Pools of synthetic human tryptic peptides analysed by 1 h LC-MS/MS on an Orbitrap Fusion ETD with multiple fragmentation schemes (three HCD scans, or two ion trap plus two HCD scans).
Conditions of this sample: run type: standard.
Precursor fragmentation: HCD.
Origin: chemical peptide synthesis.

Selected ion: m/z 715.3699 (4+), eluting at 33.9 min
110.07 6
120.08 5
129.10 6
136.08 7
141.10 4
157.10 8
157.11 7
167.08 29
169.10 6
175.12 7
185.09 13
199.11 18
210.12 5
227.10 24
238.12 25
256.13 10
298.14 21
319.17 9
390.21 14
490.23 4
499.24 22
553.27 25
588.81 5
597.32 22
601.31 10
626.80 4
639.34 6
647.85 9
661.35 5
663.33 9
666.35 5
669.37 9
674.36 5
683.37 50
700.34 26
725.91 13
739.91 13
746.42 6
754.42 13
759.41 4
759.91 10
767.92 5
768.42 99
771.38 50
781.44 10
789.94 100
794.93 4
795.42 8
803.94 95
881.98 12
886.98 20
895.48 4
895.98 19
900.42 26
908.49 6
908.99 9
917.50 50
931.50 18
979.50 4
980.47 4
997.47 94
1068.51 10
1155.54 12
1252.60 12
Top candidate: RPPTATAGLRGDTALGAPSAPEAFYAGSR
Confidence: near certain, 99%
Chemical formula: C124H196N38O40; Calculated mass: 2857.4471 Da; Explained intensity: 75%; Observed mass: 2857.450 Da; Residues the ladder does not order: R1-D12, G27-S28
Annotated peaks:
110.07 6 ?
120.08 5 immonium F
129.10 6 ?
136.08 7 immonium Y
141.10 4 int AP-CO
157.10 8 int PS-CO
157.11 7 y1-H2O
167.08 29 int PS-H2O
169.10 6 int AP
175.12 7 y1
185.09 13 int PS
199.11 18 int PT
210.12 5 ?
227.10 24 int PE
238.12 25 int APS-H2O
256.13 10 int APS
298.14 21 int APE
319.17 9 y3
390.21 14 y4
490.23 4 y9-H2O++
499.24 22 y9++
553.27 25 y5
588.81 5 b12-NH3++
597.32 22 b12++
601.31 10 ?
626.80 4 y12++
639.34 6 ?
647.85 9 b13++
661.35 5 ?
663.33 9 ?
666.35 5 ?
669.37 9 ?
674.36 5 b14-H2O++
683.37 50 b14++
700.34 26 y6
725.91 13 ?
739.91 13 b15++
746.42 6 ?
754.42 13 ?
759.41 4 b16-H2O++
759.91 10 b16-NH3++
767.92 5 ?
768.42 99 b16++
771.38 50 y7
781.44 10 ?
789.94 100 ?
794.93 4 b17-H2O++
795.42 8 b17-NH3++
803.94 95 b17++
881.98 12 ?
886.98 20 b19-H2O++
895.48 4 ?
895.98 19 b19++
900.42 26 y8
908.49 6 ?
908.99 9 ?
917.50 50 ?
931.50 18 b20++
979.50 4 ?
980.47 4 ?
997.47 94 y9
1068.51 10 y10
1155.54 12 y11
1252.60 12 y12